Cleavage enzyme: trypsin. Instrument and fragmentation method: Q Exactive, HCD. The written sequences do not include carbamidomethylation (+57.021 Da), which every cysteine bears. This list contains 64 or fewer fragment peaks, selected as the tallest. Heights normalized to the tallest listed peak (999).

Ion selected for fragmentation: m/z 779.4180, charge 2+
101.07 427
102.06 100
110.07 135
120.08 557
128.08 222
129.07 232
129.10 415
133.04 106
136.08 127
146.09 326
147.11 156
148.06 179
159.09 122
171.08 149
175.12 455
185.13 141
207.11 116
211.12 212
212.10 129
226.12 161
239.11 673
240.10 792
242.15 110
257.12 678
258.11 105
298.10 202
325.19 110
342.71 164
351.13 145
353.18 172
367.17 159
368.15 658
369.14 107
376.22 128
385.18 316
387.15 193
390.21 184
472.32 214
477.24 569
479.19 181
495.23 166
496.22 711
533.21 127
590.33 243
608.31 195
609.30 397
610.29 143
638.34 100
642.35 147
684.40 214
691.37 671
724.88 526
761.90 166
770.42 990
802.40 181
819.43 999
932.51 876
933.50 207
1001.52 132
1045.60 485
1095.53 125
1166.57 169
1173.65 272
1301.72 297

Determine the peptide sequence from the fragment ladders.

With a charge of 2+, the precursor at m/z 779.4180 amounts to 1556.821 Da as a neutral molecule.

y series | from C-terminus | start H2O + H+ (19.018):
y1 175.12: +156.10 = R
y3 390.21: +215.09 = a gap (could be N + T, or Q + S, in either order)
y4 477.24: +87.03 = S
y5 590.33: +113.09 = L/I
y6 691.37: +101.04 = T
y7 819.43: +128.06 = Q
y8 932.51: +113.08 = L/I
y9 1045.60: +113.09 = L/I
y11 1301.72: +256.12 = possibly Q + Q
MH+ exceeds the last y ion by 256.11, corresponding to possibly Q + Q

b-ion ladder, read starting at the N-terminus, from a single proton (1.007):
b2 257.12: +256.11 = possibly Q + Q
b3 385.18: +128.06 = Q

Joining the ladders at b 385.18 and y 1045.60: 128.06 = Q

What the steps support is [256.11 Da]QQLLQTLS[215.09 Da]R; they leave the rest open. I and L are not distinguished.

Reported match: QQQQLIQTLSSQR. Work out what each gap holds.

- QQ: calculated 256.117, observed 256.11
- SQ: calculated 215.091, observed 215.09
Its calculated mass is 1556.827 Da, and the precursor gives 1556.821.

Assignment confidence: very high
Fragment annotation:
175.12 y1
390.21 y3
477.24 y4
590.33 y5
691.37 y6
819.43 y7
932.51 y8
1045.60 y9
1301.72 y11
257.12 b2
385.18 b3
802.40 y7-17
642.35 y11-18^2
239.11 b2-18
240.10 b2-17
367.17 b3-18
368.15 b3-17
495.23 b4-18
496.22 b4-17
608.31 b5-18
609.30 b5-17
101.07 a1
770.42 p-18^2
242.15 internal QL